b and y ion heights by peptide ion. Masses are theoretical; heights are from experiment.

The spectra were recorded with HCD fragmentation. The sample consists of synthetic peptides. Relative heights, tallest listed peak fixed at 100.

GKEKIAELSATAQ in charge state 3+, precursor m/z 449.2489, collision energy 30
[147.076, 100%] y_1
[186.124, 2%] b_2
[218.114, 16%] y_2
[315.166, 1%] b_3
[378.716, 2%] b_7^2
[435.258, 8%] b_8^2
[443.261, 3%] b_4
[478.774, 8%] b_9^2
[514.293, 10%] b_10^2
[564.817, 6%] b_11^2
[600.335, 4%] b_12^2
[627.382, 8%] b_6
[756.425, 11%] b_7
[869.509, 11%] b_8
[956.541, 5%] b_9
[1027.578, 6%] b_10

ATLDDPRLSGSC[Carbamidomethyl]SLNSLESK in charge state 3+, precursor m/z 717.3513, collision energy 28
[147.113, 1%] y_1
[173.092, 16%] b_2
[234.145, 8%] y_2
[363.187, 2%] y_3
[476.271, 1%] y_4
[516.230, 3%] b_5
[519.250, 3%] y_9^2
[563.304, 4%] y_5
[677.346, 13%] y_6
[790.430, 4%] y_7
[817.912, 100%] y_15^2
[875.425, 10%] y_16^2
[877.463, 8%] y_8
[932.939, 29%] y_17^2
[989.481, 42%] y_18^2
[1037.493, 1%] y_9
[1040.005, 3%] y_19^2
[1181.547, 1%] y_11

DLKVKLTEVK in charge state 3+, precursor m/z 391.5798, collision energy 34
[147.113, 72%] y_1
[229.118, 14%] b_2
[238.639, 2%] y_4^2
[246.181, 100%] y_2
[349.234, 7%] b_6^2
[357.213, 37%] b_3
[359.229, 14%] y_6^2
[375.224, 14%] y_3
[399.758, 5%] b_7^2
[408.763, 16%] y_7^2
[456.282, 44%] b_4
[472.811, 49%] y_8^2
[476.271, 86%] y_4
[529.353, 9%] y_9^2
[584.377, 7%] b_5
[589.356, 56%] y_5
[717.451, 42%] y_6
[798.508, 12%] b_7
[816.519, 26%] y_7
[927.551, 2%] b_8

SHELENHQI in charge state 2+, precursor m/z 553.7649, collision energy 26
[225.098, 86%] b_2
[260.160, 14%] y_2
[354.141, 37%] b_3
[397.219, 6%] y_3
[424.188, 14%] b_7^2
[467.225, 10%] b_4
[488.218, 100%] b_8^2
[510.249, 20%] y_8^2
[511.262, 10%] y_4
[596.267, 8%] b_5
[640.305, 13%] y_5
[710.310, 10%] b_6
[753.389, 27%] y_6
[847.369, 30%] b_7
[882.432, 67%] y_7

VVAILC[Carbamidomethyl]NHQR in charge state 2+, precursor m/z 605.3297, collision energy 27
[175.119, 19%] y_1
[199.144, 46%] b_2
[270.181, 63%] b_3
[303.178, 13%] y_2
[357.659, 3%] y_5^2
[383.265, 22%] b_4
[414.201, 19%] y_6^2
[440.236, 8%] y_3
[470.743, 30%] y_7^2
[496.349, 5%] b_5
[506.261, 100%] y_8^2
[554.279, 15%] y_4
[555.795, 31%] y_9^2
[714.310, 60%] y_5
[827.394, 83%] y_6
[907.482, 5%] b_8
[940.478, 29%] y_7
[1011.515, 78%] y_8
[1035.540, 8%] b_9
[1110.584, 3%] y_9

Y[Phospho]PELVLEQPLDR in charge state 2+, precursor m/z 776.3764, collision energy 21
[175.119, 16%] y_1
[290.146, 7%] y_2
[341.090, 23%] b_2
[403.230, 5%] y_3
[500.283, 59%] y_4
[583.216, 49%] b_4
[606.335, 7%] y_10^2
[628.341, 32%] y_5
[654.862, 15%] y_11^2
[682.285, 77%] b_5
[757.384, 47%] y_6
[795.369, 32%] b_6
[870.468, 100%] y_7
[924.411, 30%] b_7
[969.536, 71%] y_8
[1052.470, 33%] b_8
[1082.620, 16%] y_9
[1211.663, 7%] y_10

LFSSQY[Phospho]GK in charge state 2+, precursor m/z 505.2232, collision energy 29
[147.113, 6%] y_1
[261.160, 20%] b_2
[348.192, 2%] b_3
[447.164, 11%] y_3
[448.681, 5%] y_7^2
[575.223, 5%] y_4
[662.255, 17%] y_5
[749.287, 100%] y_6
[896.355, 22%] y_7